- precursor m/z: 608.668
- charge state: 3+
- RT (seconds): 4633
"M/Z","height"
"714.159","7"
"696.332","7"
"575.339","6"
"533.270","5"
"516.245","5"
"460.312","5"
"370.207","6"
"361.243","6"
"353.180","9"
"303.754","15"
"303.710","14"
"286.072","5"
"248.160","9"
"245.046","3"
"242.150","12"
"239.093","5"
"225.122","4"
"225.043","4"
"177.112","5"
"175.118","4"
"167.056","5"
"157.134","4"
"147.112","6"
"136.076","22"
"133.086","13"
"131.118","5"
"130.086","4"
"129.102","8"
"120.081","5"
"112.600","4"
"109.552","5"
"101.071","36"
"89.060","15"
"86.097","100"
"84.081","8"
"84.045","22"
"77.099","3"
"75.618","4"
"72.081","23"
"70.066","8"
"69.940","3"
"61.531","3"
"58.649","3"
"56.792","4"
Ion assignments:
  147.112 y1
  248.160 y2
  361.243 y3
  460.312 y4
  575.339 y5
  242.150 b2
  370.207 b3
  533.270 b4
  696.332 b5
  129.102 y1-H2O
  130.086 y1-NH3
  225.122 b2-NH3
  353.180 b3-NH3
  516.245 b4-NH3
  101.071 a1
  72.081 immonium V
  84.045 immonium Q-NH3
  84.081 immonium K-NH3
  86.097 immonium L/I
  136.076 immonium Y
Best hit: QLQYYLQALQDVLTK (firm)
Modifications: none; Formula: C84H134N20O25; Calculated mass: 1822.9829 Da; Explained intensity: 67%; Bond coverage: 9 of 14; Taxon: Fructobacillus tropaeoli

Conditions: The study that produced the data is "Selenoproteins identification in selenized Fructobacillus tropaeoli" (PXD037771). Sample origin: Fructobacillus tropaeoli. Recorded for this sample: strain: CRL 2034; material: cell-free extract; medium: MRSf; time: 24 h growth; extract: size-exclusion chromatography selenium peak fraction, trypsin digest. Cleavage enzyme: trypsin. Measured on Q Exactive HF (HCD).